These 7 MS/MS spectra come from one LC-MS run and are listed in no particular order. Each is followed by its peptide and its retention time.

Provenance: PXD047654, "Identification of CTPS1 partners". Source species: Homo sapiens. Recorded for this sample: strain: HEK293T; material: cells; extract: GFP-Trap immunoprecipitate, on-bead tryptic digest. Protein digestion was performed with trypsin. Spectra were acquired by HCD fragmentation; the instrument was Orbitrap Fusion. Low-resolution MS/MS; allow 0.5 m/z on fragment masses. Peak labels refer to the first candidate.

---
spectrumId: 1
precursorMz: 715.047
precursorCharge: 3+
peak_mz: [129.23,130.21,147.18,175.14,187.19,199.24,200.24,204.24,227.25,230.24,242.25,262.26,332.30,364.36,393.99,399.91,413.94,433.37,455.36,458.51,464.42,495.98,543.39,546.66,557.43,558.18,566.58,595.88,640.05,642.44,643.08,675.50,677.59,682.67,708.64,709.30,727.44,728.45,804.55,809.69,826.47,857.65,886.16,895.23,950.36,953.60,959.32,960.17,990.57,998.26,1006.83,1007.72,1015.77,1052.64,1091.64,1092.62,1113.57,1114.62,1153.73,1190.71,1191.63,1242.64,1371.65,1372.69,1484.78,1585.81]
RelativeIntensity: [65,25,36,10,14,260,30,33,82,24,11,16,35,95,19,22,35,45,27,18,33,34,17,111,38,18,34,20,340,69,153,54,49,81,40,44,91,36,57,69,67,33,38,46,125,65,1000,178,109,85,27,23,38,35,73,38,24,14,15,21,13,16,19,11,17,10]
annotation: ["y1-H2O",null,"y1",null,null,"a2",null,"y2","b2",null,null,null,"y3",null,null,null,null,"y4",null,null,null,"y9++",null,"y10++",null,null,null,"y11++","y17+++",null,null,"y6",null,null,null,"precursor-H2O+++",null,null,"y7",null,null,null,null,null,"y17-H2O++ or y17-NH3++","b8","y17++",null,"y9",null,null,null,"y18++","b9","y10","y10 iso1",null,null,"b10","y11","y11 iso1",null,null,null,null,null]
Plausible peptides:
- LLPERQTDVTGEEELTKGK (prob. 0.99)
Retention time: 28.2 min

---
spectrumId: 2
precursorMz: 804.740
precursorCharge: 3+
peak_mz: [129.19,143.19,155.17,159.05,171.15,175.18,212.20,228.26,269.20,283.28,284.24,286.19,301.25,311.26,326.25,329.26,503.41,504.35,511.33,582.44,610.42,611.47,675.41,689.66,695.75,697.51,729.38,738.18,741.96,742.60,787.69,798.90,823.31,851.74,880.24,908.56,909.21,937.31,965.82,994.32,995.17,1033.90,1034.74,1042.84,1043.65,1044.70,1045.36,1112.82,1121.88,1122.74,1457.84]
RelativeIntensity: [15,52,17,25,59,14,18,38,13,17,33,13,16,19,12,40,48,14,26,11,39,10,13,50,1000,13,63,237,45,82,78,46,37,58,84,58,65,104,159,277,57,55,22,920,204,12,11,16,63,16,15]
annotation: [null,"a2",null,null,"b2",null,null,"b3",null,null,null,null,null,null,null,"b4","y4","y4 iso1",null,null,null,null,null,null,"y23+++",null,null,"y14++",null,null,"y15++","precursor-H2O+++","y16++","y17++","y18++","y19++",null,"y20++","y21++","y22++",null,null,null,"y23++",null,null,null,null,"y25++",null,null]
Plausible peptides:
- AVGTPGGGGGGAVPGISAMSRGDLSQR (prob. 0.99)
Retention time: 47.0 min

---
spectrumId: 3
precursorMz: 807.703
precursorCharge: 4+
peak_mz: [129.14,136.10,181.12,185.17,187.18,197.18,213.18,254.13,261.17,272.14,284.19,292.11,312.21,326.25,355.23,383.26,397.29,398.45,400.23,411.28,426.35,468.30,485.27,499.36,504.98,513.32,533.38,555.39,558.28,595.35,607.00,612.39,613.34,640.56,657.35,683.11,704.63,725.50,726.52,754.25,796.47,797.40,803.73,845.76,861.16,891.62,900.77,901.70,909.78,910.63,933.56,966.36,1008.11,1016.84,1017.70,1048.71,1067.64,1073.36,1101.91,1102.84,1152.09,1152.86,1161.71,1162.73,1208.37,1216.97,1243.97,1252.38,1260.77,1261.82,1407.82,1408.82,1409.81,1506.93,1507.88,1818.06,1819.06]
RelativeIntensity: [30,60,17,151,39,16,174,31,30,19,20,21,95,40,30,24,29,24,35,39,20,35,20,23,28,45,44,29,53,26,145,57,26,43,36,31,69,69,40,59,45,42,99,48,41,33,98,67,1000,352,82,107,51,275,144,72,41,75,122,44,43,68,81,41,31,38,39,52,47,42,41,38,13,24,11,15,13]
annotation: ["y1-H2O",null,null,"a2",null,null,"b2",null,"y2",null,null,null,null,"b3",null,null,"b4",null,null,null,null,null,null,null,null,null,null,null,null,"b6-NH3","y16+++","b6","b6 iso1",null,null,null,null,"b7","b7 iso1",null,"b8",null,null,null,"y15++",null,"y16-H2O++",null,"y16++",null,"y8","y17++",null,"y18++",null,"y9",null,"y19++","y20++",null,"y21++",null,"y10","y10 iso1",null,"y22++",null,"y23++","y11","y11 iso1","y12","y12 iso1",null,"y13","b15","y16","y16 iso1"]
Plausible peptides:
- IVLATNIAETGITIPDVVFVIDTGRTKENK (prob. 0.99)
Retention time: 100.6 min

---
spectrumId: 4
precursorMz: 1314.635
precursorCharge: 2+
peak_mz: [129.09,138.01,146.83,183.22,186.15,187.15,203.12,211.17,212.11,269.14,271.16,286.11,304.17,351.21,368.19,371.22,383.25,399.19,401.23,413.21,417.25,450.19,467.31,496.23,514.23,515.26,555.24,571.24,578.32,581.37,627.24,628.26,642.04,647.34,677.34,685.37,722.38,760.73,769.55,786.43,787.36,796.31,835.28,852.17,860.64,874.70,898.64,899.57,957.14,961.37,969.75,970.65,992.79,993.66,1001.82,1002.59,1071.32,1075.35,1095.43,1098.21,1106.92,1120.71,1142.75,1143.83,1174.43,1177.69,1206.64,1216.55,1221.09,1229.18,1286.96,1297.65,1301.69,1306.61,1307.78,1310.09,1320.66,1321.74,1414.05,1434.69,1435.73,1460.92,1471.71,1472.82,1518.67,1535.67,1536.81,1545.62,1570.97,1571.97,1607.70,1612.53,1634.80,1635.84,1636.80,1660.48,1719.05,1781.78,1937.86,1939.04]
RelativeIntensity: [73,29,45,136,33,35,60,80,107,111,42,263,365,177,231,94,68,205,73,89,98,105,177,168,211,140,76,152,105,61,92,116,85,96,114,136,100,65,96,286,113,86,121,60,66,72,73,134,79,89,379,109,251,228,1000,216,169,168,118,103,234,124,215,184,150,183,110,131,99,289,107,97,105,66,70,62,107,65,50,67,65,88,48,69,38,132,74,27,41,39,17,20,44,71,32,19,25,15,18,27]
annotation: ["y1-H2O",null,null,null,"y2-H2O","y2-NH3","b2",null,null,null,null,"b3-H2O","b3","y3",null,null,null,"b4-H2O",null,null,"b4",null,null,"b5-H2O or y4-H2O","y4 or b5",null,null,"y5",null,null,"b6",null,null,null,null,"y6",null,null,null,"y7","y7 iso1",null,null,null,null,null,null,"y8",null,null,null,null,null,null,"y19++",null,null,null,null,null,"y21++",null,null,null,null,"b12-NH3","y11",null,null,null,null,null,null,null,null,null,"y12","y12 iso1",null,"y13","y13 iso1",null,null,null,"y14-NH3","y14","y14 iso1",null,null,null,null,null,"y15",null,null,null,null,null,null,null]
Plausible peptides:
- SDTIPIPNGVVTNNSGYITNGYM(ox)GK (prob. 0.99)
Retention time: 74.2 min

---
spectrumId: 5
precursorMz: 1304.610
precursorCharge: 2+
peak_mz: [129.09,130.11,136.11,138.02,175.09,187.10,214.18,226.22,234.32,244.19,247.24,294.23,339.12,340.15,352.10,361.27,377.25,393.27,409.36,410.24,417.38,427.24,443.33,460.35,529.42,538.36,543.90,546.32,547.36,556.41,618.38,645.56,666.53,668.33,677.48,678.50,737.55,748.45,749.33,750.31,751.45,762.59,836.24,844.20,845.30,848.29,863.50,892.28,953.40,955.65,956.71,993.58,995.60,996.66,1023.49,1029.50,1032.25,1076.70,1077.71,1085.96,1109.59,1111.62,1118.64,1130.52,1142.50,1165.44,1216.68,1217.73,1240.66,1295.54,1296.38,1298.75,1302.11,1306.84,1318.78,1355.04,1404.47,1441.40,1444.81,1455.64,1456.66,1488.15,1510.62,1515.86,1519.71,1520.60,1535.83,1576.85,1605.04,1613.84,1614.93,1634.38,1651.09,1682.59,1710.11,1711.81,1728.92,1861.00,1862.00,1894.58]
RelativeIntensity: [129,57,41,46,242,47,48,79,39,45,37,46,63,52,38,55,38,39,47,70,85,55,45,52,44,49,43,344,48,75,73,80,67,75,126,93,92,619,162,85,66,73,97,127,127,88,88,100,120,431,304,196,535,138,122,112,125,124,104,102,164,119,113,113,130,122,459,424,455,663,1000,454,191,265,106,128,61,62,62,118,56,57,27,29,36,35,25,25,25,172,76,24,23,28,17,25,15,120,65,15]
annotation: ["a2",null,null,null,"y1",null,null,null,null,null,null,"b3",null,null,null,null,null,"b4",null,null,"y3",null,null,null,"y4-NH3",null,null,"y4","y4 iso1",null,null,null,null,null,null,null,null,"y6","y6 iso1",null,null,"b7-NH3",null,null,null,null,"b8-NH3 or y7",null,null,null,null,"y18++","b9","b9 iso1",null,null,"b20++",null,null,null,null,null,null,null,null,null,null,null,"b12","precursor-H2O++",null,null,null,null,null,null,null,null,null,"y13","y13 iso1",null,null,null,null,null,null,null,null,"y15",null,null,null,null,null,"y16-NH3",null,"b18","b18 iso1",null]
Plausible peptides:
- VGHVTERTDASSASSFLDSDELER (prob. 0.99)
Retention time: 42.4 min

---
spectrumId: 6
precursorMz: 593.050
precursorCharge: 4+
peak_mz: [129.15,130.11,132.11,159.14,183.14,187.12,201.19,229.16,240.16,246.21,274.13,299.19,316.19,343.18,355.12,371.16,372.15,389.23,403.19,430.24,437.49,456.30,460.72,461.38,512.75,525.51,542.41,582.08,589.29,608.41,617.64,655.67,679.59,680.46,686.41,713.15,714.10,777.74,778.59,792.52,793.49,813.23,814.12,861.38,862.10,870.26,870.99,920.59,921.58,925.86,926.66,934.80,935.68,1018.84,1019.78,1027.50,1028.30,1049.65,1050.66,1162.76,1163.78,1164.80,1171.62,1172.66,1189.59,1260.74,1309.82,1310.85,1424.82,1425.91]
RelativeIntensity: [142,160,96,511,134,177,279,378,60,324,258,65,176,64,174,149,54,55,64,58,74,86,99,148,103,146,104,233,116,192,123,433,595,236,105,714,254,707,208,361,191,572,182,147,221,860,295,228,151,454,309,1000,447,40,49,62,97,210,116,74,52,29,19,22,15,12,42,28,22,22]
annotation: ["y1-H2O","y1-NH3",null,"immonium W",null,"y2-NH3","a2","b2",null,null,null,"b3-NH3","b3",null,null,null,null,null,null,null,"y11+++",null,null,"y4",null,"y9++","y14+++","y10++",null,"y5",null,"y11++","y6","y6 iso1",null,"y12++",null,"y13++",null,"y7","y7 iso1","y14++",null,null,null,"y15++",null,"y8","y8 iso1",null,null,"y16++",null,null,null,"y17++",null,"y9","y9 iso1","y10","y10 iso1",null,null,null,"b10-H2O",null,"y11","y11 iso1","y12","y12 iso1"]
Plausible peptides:
- IDSWENAEDFLEKLAFRTGK (prob. 0.99)
Retention time: 95.7 min

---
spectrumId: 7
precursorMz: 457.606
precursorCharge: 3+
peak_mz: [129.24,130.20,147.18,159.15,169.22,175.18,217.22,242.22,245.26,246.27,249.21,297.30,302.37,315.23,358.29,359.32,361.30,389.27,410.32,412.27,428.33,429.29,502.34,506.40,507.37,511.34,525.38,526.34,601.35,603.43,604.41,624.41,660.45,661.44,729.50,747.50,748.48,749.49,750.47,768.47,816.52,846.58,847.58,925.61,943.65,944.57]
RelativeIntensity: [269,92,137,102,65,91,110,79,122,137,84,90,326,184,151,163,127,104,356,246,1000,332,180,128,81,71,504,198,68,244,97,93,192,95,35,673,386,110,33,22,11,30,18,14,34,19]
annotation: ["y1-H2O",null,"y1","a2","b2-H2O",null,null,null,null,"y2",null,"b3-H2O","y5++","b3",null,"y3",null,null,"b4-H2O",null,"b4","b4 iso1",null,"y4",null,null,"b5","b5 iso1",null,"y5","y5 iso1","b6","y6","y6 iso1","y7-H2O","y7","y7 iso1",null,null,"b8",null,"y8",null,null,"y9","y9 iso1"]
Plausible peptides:
- DAKIPVSGPFLVK (prob. 0.99)
Retention time: 59.3 min